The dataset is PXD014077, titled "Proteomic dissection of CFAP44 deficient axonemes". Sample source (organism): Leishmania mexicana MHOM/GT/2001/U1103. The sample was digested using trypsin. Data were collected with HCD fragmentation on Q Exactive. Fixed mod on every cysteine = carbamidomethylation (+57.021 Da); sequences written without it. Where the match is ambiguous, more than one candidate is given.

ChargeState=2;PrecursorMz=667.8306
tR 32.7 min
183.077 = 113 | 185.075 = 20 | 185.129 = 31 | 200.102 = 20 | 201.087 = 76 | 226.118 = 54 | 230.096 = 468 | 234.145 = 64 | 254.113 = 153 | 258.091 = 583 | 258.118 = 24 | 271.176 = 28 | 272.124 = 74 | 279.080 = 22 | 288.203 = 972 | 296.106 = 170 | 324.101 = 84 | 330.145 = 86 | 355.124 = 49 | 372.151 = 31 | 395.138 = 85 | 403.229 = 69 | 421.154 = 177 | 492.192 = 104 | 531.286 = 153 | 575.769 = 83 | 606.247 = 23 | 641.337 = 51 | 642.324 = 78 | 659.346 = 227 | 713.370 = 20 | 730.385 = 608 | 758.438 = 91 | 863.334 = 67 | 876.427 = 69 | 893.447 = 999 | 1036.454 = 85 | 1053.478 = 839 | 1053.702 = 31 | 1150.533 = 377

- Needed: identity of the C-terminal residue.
  R, that is, arginine.

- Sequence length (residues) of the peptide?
  It contains 11 residues.

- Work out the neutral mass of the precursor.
  The neutral mass is 1333.647 Da, from (m/z − 1.00728) × 2.

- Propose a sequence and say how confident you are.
  LAPCYAQQDLR
Conf.: high, 99%

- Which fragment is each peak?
  893.447 = y7 | 288.203 = y2 | 1053.478 = y8 | 730.385 = y6 | 258.091 = int PC | 230.096 = int PC-CO | 1150.533 = y9 | 659.346 = y5 | 421.154 = int PCY | 296.106 = int CY-CO | 531.286 = y4 | 492.192 = int APCY | 395.138 = int CYA | 1036.454 = y8-NH3 | 324.101 = int CY | 575.769 = y9++ | 642.324 = y5-NH3 | 876.427 = y7-NH3 | 403.229 = y3 | 641.337 = y5-H2O | 372.151 = int QQD | 185.129 = b2 | 271.176 = y2-NH3 | 200.102 = int AQ

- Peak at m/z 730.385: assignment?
  m/z 730.385 corresponds to y6, i.e. the last 6 residues (AQQDLR), charge 1+.

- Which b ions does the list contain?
  b2.